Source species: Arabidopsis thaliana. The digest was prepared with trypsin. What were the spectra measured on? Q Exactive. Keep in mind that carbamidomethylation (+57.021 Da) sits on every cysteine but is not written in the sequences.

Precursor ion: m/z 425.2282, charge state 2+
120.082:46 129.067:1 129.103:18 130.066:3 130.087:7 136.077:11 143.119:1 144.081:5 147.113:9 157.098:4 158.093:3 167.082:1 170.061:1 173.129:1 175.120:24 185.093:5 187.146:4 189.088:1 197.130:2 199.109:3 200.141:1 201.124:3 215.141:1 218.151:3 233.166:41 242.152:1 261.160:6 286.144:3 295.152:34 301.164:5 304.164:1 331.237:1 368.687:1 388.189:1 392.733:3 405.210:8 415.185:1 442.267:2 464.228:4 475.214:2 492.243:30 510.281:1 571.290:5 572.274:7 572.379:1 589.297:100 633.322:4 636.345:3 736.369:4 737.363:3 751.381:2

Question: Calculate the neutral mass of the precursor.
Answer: 848.442 Da, obtained as 2 × (m/z − 1.00728).

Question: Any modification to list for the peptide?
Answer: The answer is no.

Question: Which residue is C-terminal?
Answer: It is arginine (R).

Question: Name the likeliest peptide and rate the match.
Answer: IFPSTER
Confidence: almost certain
Runners-up: none close

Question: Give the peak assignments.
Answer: 120.082: imm F, 157.098: internal PS-CO, 158.093: y1-NH3, 167.082: internal PS-H2O, 175.120: y1, 185.093: internal PS, 189.088: internal ST, 233.166: a2, 261.160: b2, 286.144: y5-H2O²⁺, 295.152: y5²⁺, 304.164: y2, 368.687: y6²⁺, 388.189: y3-NH3, 405.210: y3, 415.185: internal PSTE, 475.214: y4-NH3, 492.243: y4, 571.290: y5-H2O, 572.274: y5-NH3, 589.297: y5, 736.369: y6

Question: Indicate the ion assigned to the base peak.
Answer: m/z 589.297 is identified as y5, representing the last 5 residues (PSTER), charge 1+.

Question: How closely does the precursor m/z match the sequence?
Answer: The error is +3.1 ppm, given a calculated m/z of 425.2269.

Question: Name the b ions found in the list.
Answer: b2.

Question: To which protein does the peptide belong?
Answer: Ubiquitin C-terminal hydrolase 12 (UBP12, Q9FPT1), residues 961 to 967 (other genes whose proteins hold it: 6).